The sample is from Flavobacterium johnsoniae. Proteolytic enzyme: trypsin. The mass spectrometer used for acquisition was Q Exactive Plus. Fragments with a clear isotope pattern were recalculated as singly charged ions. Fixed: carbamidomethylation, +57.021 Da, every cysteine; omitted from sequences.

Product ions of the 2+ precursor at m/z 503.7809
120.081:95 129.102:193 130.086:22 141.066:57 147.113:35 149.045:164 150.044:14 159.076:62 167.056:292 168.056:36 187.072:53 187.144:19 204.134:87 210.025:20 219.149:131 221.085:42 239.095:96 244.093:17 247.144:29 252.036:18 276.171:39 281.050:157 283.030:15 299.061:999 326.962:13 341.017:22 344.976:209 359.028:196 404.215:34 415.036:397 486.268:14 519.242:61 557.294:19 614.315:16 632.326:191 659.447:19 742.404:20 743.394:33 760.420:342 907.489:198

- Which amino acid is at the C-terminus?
  Lysine, i.e. K.

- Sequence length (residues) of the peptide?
  9 residues.

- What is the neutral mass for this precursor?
  1005.547 Da, i.e. (m/z − 1.00728) × 2.

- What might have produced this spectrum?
  1. VFKLDAEGK: very strong, 99%

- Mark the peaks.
  760.42 y7 | 907.49 y8 | 129.10 y1-H2O | 632.33 y6 | 219.15 a2 | 120.08 Imm-F | 204.13 y2 | 519.24 y5 | 147.11 y1 | 404.22 y4 | 743.39 y7-NH3 | 247.14 b2 | 130.09 y1-NH3 | 742.40 y7-H2O | 614.32 y6-H2O

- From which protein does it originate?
  S1/P1 Nuclease (Fjoh_2882, A5FFX0), residues 234 to 242.

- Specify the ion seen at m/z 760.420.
  Identity of m/z 760.420: y7 - the last 7 residues (KLDAEGK), charge 1+.